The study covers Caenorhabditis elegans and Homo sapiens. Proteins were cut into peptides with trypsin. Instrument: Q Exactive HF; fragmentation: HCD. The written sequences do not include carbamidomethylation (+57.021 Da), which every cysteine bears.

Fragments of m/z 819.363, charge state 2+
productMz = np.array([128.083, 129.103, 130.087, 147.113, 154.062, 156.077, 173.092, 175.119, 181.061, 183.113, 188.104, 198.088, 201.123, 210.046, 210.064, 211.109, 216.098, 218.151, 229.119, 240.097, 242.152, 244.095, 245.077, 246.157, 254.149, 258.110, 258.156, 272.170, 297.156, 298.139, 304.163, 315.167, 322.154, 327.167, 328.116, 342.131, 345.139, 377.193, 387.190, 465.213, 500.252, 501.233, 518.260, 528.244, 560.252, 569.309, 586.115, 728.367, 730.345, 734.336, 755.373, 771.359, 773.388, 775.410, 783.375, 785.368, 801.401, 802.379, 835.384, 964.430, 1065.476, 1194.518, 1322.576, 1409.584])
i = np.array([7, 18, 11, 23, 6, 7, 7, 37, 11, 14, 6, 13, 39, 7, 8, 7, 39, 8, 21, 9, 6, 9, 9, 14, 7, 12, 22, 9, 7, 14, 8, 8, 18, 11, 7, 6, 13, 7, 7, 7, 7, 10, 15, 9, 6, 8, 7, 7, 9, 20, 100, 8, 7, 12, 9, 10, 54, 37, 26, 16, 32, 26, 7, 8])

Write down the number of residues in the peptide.
It contains 14 residues.

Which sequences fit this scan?
#1 EVSQETETSENQEK | high

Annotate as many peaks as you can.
[(147.113, "y1"), (518.260, "y4"), (734.336, "y6"), (835.384, "y7"), (964.430, "y8"), (1065.476, "y9"), (1194.518, "y10"), (1322.576, "y11"), (229.119, "b2"), (129.103, "y1-H2O"), (130.087, "y1-NH3"), (387.190, "y3-NH3"), (500.252, "y4-H2O"), (501.233, "y4-NH3"), (211.109, "b2-H2O"), (298.139, "b3-H2O"), (201.123, "a2"), (297.156, "int VSQ-H2O"), (315.167, "int VSQ"), (345.139, "int SQE")]

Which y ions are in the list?
y1, y4, y6, y7, y8, y9, y10 and y11.

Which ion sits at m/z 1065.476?
Ion y9 is the peak at m/z 1065.476: the last 9 residues (TETSENQEK), charge 1+.

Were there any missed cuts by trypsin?
It has none.

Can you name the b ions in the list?
b2.